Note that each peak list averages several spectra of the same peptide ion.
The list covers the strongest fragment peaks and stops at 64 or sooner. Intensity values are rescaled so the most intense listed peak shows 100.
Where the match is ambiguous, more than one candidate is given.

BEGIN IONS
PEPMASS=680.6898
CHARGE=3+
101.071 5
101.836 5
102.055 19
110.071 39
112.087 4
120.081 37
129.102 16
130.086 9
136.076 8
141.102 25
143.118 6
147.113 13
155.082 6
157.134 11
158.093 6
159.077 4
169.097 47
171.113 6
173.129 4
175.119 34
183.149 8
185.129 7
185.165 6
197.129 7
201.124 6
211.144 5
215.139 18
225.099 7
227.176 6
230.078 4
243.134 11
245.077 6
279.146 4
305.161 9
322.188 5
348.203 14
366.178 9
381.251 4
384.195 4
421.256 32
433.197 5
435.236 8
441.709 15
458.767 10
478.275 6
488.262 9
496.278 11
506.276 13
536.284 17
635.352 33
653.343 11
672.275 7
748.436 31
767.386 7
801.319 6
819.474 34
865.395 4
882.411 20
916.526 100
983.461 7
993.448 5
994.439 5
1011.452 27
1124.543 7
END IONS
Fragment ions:
* 916.526 = y8
* 169.097 = internal PA
* 110.071 = imm. H
* 120.081 = imm. F
* 175.119 = y1
* 819.474 = y7
* 635.352 = y5
* 421.256 = y3
* 748.436 = y6
* 1011.452 = b9
* 141.102 = internal PA-28
* 882.411 = b8
* 102.055 = imm. E
* 215.139 = internal EI-28
* 536.284 = y4
* 441.709 = b8^2
* 348.203 = b3
* 506.276 = b5
* 157.134 = internal AI-28
* 653.343 = b6
* 496.278 = internal PAIVD
* 243.134 = internal EI
* 458.767 = y8^2
* 305.161 = y2-17
* 488.262 = b5-18
* 435.236 = b4
* 183.149 = a2
* 983.461 = a9
* 185.129 = internal AI
* 767.386 = b7
* 1124.543 = b10
* 225.099 = internal HS
* 245.077 = internal DE
* 158.093 = y1-17
* 478.275 = a5
* 322.188 = y2
* 211.144 = b2
* 994.439 = b9-18 M+1
* 433.197 = b8-17^2
* 993.448 = b9-18
* 384.195 = b7^2
* 159.077 = internal SA
* 230.078 = internal ND
* 112.087 = imm. R-17
* 381.251 = internal PAIV
Possible identities:
1. PLHSAFNDEIPAIVDVFR, 99%
Theoretical neutral mass: 2039.0476 Da
Cleavages seen: 16 of 17
Protein match: Gamma-aminobutyraldehyde dehydrogenase (patD, P77674)
Residues: 92-109
Species: Escherichia coli

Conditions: In terms of species, the sample is from Escherichia coli. The technique used to fragment the peptides was HCD.